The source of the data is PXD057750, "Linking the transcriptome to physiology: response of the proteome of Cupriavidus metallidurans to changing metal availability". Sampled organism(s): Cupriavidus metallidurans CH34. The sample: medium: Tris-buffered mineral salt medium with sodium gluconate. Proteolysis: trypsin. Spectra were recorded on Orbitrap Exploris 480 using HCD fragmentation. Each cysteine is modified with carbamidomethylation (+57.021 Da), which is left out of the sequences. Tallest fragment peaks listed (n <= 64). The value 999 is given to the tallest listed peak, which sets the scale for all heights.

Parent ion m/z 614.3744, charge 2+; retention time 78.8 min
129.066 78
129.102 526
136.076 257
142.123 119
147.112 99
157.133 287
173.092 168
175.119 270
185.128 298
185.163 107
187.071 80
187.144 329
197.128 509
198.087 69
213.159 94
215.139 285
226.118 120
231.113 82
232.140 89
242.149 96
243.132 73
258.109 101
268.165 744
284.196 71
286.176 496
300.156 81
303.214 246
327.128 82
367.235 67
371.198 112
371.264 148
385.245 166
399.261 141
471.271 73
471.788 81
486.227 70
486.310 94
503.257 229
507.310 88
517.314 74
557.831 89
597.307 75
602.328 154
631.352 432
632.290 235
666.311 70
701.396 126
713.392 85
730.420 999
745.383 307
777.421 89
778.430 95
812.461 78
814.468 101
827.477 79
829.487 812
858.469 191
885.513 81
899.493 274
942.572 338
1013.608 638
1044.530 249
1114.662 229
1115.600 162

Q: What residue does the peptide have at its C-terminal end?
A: It is lysine (K).

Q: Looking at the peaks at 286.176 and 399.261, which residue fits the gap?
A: Between the peaks lies a gap of 113.085, matching leucine or isoleucine (L/I), for which the residue mass is 113.084.

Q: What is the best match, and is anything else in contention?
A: ITALVVNVDRK (99%)

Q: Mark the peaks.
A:
129.102	y_1-H2O
147.112	y_1
157.133	int. AL-CO
173.092	int. TA
185.128	int. AL
185.163	int. LV-CO
187.144	a_2
197.128	b_2-H2O
213.159	int. LV
215.139	b_2
268.165	b_3-H2O
284.196	int. ALV
286.176	b_3
303.214	y_2
371.264	a_4
385.245	int. TALV
399.261	b_4
471.788	y_8²⁺
507.310	y_9²⁺
517.314	y_4
557.831	y_10²⁺
631.352	y_5
713.392	y_6-NH3
730.420	y_6
812.461	y_7-NH3
829.487	y_7
942.572	y_8
1013.608	y_9
1114.662	y_10